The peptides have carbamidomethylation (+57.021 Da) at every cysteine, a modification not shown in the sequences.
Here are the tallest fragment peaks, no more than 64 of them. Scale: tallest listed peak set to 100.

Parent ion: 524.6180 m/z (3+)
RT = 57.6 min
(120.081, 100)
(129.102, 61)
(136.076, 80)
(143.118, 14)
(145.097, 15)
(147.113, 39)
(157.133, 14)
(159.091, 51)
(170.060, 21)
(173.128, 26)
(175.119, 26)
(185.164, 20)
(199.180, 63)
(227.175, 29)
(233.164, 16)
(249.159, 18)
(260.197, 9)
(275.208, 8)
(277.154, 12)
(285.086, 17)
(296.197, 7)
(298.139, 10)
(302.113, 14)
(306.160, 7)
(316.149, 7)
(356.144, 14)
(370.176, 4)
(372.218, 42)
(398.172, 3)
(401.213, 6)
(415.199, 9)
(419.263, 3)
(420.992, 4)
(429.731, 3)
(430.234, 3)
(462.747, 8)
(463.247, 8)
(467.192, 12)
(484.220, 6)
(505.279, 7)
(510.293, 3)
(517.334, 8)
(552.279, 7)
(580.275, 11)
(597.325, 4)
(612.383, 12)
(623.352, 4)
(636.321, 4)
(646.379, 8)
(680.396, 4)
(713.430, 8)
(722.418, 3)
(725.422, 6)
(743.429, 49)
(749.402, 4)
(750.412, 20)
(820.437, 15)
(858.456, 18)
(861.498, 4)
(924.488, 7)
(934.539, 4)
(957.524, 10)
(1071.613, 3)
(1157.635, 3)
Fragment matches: y1-18 = 129.102; y1 = 147.113; imm W = 159.091; y2 = 275.208; internal DLS-18 = 298.139; b2 = 302.113; internal DLS = 316.149; internal PEE = 356.144; y6(2+) = 372.218; b3 = 415.199; y7(2+) = 429.731; y7(2+)+i = 430.234; b4-18 = 484.220; y4 = 517.334; internal PEELK = 597.325; y5 = 646.379; y6-18 = 725.422; y6 = 743.429; y7 = 858.456; y8 = 957.524; y10 = 1157.635
Top hit: WDLSLVDPEELKK - 99%
Mods: none; Monoisotopic mass: 1570.8243 Da; Intensity explained: 36%

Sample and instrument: Proteins were digested with trypsin. Instrument used: Q Exactive HF.